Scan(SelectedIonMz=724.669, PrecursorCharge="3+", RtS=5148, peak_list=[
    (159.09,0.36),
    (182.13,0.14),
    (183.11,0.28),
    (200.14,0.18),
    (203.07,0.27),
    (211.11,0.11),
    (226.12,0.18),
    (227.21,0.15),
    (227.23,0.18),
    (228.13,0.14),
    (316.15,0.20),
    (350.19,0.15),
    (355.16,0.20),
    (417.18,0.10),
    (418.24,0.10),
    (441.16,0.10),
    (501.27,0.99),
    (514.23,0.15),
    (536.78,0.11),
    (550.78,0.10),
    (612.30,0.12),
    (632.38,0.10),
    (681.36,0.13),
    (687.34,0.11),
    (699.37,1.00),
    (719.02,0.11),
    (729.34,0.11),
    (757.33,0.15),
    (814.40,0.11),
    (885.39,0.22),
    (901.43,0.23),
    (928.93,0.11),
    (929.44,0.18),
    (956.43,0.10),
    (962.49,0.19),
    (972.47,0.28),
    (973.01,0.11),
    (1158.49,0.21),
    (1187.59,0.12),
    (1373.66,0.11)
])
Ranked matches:
* SDLPPGFDGWQASDPTPQEK | 0.90
Mods: none
Theoretical neutral mass: 2170.9807 Da
Share of listed intensity explained: 58%
Backbone bonds with an ion: 7 of 19
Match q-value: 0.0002
Protein match: Protein-glutamine gamma-glutamyltransferase 2 (tgm2b, Q1ECX3)
Neutral mass: 2170.985 Da
Fragment assignments: 159.09 immonium W; 203.07 b2; 226.12 internal-PQ; 316.15 b3; 350.19 y6++; 355.16 internal-PQE; 417.18 internal-PGFD; 501.27 y4; 514.23 internal-PPGFD; 681.36 y6-H2O; 699.37 y6; 814.40 y7; 901.43 y8; 928.93 y17++; 929.44 y17++ isotope; 972.47 y9

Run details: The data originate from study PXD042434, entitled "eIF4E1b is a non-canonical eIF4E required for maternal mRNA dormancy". This one is from Danio rerio. The digestion used trypsin. Peptide fragmentation: HCD.